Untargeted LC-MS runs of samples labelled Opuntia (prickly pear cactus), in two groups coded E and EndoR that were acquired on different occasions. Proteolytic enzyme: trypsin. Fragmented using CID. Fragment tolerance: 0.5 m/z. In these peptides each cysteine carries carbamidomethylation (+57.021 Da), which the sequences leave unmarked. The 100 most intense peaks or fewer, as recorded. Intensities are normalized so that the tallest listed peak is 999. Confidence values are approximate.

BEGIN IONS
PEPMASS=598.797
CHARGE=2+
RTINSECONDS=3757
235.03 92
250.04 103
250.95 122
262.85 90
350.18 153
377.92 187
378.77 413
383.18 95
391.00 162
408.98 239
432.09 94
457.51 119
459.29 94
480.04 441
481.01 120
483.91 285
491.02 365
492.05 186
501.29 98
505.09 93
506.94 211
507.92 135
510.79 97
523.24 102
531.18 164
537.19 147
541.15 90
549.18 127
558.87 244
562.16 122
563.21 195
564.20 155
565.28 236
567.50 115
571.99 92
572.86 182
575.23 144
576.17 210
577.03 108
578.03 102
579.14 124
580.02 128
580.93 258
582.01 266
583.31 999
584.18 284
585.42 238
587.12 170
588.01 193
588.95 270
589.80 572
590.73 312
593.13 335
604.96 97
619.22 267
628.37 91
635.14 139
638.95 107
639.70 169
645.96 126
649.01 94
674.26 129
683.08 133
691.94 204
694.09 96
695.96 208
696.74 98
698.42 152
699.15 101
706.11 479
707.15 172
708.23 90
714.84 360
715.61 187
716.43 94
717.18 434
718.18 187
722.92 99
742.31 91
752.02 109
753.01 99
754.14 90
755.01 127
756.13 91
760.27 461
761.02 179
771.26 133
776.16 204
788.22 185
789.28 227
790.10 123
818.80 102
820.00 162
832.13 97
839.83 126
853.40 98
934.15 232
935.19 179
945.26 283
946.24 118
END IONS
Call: DFDLILAM[Oxidation]DK (near certain)
PTMs: oxidation on M8
Calculated mass: 1195.5795 Da
Share of listed intensity explained: 22%
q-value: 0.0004
Order taken from the database: D1-F2, M8-K10
Ion assignments: 408.98 is y3 | 480.04 is y4 | 593.13 is y5 | 706.11 is y6 | 262.85 is b2 | 377.92 is b3 | 491.02 is b4 | 717.18 is b6 | 788.22 is b7 | 391.00 is y3-18 | 699.15 is b6-18 | 235.03 is a2 | 589.80 is precursor-18(2+) | 481.01 is y4 M+1 | 707.15 is y6 M+1 | 718.18 is b6 M+1